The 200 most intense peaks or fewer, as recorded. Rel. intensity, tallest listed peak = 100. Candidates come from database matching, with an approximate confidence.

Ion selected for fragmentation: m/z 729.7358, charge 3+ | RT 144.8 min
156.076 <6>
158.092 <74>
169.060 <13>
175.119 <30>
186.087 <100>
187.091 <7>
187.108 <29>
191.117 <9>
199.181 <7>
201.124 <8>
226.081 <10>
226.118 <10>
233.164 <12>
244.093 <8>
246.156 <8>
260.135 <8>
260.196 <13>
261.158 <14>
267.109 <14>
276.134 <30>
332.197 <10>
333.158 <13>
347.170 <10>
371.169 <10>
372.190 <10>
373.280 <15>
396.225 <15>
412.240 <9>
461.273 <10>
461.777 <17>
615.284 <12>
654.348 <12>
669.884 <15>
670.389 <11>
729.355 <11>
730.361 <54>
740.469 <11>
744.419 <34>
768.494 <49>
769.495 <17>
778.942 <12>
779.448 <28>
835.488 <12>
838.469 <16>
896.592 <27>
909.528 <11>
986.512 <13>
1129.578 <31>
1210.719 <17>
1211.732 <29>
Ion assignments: y2 +LK (260.20), y3 +L (373.28), y7 (768.49), y8 +K (896.59), y12 (1210.72), y13++ +Q (669.88), y15++ +AF (778.94), y16++ +L (835.49), b2 +NA (186.09), b4 +GQ (371.17), b2-NH3 (169.06), b3-NH3 (226.08), a2 (158.09), int(PQ) (226.12), int(FL-CO) (233.16), int(GDA) (244.09), int(FL) (261.16), int(QF) (276.13), int(FLA) (332.20), int(GQF) (333.16), int(AFQ) (347.17), int(PQAV) (396.23), b2 M+1 (187.09), y13++ M+1 (670.39), y7 M+1 (769.50)
Candidate: NAGQFLAFQGDAAKPQAVLLK (confidence 99%)
Molecular formula: C100H159N27O28
Calculated monoisotopic mass: 2186.1848 Da
Mass error: +0.4 ppm
Share of listed intensity explained: 55%
Cleavages seen: 10 of 20
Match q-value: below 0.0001
From protein: Malate synthase G (glcB, Q9I636)
Residues: 214-234
Taxon: Pseudomonas aeruginosa
Observed mass: 2186.186 Da

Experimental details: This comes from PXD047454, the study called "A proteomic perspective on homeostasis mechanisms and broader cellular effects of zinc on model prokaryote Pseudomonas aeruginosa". Sample from Pseudomonas aeruginosa PAO1. Conditions of this sample: material: cells; medium: M9 minimal medium; time: 16 h (mid-log phase). Digested with trypsin. MS instrument: Q Exactive.